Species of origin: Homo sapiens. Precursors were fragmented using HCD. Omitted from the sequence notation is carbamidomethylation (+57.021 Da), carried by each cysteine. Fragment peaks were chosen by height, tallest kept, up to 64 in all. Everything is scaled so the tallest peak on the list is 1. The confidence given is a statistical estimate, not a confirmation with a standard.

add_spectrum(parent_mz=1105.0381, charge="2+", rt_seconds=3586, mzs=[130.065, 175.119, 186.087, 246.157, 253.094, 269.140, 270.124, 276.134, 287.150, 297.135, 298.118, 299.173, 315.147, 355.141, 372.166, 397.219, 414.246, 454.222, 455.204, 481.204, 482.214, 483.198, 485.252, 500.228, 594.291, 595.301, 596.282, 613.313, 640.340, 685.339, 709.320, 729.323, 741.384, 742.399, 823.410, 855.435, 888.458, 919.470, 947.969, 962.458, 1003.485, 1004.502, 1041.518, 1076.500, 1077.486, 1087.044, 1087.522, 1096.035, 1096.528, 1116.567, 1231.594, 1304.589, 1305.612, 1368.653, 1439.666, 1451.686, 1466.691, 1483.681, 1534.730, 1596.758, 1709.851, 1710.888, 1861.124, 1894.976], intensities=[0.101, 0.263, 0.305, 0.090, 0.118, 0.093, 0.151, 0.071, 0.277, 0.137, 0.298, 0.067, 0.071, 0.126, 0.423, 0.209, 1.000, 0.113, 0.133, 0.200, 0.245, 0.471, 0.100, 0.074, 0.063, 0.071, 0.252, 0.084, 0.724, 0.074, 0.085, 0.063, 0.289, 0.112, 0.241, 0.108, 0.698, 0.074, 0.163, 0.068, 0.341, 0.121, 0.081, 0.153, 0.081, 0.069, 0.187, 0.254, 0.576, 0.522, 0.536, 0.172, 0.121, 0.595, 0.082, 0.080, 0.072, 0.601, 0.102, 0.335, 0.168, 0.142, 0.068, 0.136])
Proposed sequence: QWGQLLDHDLDFTPEPAAR
Reliability: 0.99
Modified residues: none | Monoisotopic mass: 2208.0600 Da | Explained intensity: 81% | Bond coverage: 15 of 18 | Protein: Myeloperoxidase (MPO, P05164) | Position in protein: 254-272 | Taxon: Homo sapiens | Observed mass: 2208.062 Da | Residues the ladder does not order: Q1-W2, P14-E15, P16-A17
Ion assignments:
m/z 414.246: y4
m/z 640.340: y6
m/z 888.458: y8
m/z 1483.681: y13
m/z 1368.653: y12
m/z 1096.528: p-NH3(2+)
m/z 1231.594: y11
m/z 1116.567: y10
m/z 483.198: b4-NH3
m/z 372.166: b3
m/z 1003.485: y9
m/z 1596.758: y14
m/z 186.087: int. GQ
m/z 298.118: b2-NH3
m/z 741.384: y7
m/z 287.150: a2
m/z 175.119: y1
m/z 1096.035: p-H2O(2+)
m/z 596.282: b5-NH3
m/z 482.214: b4-H2O
m/z 823.410: b7-H2O
m/z 397.219: y4-NH3
m/z 481.204: int. LDHD
m/z 1304.589: b11-NH3
m/z 1709.851: y15
m/z 947.969: y17(2+)
m/z 297.135: b2-H2O
m/z 355.141: b3-NH3
m/z 253.094: int. DH
m/z 855.435: y15(2+)
m/z 485.252: int. WGQL
m/z 246.157: y2
m/z 613.313: b5
m/z 500.228: b4
m/z 919.470: y16(2+)
m/z 315.147: b2
m/z 595.301: b5-H2O
m/z 299.173: int. GQL